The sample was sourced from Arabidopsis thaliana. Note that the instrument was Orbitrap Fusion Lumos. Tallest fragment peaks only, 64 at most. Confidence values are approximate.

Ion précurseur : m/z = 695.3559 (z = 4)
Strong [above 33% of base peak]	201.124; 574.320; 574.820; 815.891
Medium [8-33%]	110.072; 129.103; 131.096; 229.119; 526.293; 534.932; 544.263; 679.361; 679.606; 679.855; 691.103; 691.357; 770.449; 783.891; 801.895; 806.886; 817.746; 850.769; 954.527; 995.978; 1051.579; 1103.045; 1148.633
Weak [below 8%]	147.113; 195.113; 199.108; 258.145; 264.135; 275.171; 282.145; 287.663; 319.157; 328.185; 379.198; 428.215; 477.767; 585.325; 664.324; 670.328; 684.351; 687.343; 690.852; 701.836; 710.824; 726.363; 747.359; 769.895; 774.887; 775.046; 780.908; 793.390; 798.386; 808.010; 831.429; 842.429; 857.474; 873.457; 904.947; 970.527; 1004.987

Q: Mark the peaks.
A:
y1: 147.113
y2: 275.171
y5: 574.320
y5++: 287.663
y8: 857.474
y9: 954.527
y9++: 477.767
y10: 1051.579
y10++: 526.293
y11: 1148.633
y11++: 574.820
y15++: 780.908
y16++: 831.429
y17++: 904.947
y21+++: 775.046
y22+++: 817.746
y23+++: 850.769
b2: 229.119
b3: 328.185
b5: 585.325
b7: 842.429
b8: 970.527
b13++: 747.359
b14++: 815.891
b14+++: 544.263
b18++: 1004.987
b18+++: 670.328
b20++: 1103.045
y1-H2O: 129.103
y2-NH3: 258.145
b14-H2O++: 806.886
b18-H2O++: 995.978
a2: 201.124
prec-CH4SO++++: 679.361
prec-H2O++++: 690.852
prec-NH3++++: 691.103
PP internal: 195.113
PT internal: 199.108
PPS-H2O internal: 264.135
PPS internal: 282.145
PPPS internal: 379.198
PTTQ internal: 428.215
imm. H: 110.072
prec-CH4SO++++ M+1: 679.606
prec-CH4SO++++ M+2: 679.855
prec-NH3++++ M+1: 691.357

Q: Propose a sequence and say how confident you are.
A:
#1 DIVKEQEKM[Oxidation]TTSSHPPPSPVPTTQK (prob. 0.99)

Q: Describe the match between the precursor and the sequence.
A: With a calculated m/z of 695.3549, the error comes to +1.4 ppm.

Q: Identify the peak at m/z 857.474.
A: m/z 857.474 is assigned as y8, that is, the last 8 residues (SPVPTTQK), charge 1+.

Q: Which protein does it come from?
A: Protein ESSENTIAL FOR POTEXVIRUS ACCUMULATION 1 (EXA1, Q9FMM3), residues 1432 to 1456.